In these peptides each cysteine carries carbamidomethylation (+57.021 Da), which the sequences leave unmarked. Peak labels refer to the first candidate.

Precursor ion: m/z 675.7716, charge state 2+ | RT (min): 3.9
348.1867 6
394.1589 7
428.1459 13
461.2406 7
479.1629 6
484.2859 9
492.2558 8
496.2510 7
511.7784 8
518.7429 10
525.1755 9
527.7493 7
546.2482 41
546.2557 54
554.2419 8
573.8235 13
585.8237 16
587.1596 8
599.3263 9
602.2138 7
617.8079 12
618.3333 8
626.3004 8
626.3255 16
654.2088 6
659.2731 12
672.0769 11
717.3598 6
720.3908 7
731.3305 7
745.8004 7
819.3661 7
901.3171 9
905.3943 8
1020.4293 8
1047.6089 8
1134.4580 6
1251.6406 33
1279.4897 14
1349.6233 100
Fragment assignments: 546.2482 = y4, 731.3305 = y6 +GQ, 905.3943 = y8 +SS, 1020.4293 = y9 +D, 1134.4580 = y10 +N, 428.1459 = b4-H2O, 602.2138 = b6-H2O
Candidate sequences:
  ESNDSSGQPCNR, probability 90%
Chemical formula: C49H79N19O24S
Calculated mass: 1349.5266 Da
Precursor mass error: +1.5 ppm
Cleavages seen: 5 of 11
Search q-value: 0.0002
Order not shown by the fragments: E1-S2, G7-Q8, P9-R12

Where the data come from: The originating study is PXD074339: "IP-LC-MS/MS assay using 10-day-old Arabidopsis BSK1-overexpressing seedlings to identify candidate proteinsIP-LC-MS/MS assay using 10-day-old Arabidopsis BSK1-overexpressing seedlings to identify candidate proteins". Organism(s): Arabidopsis thaliana. Recorded for this sample: material: seedlings; time: 10 days; extract: anti-GFP immunoprecipitation. Proteins were digested with trypsin. The instrument was timsTOF Pro, and the fragmentation method was CID.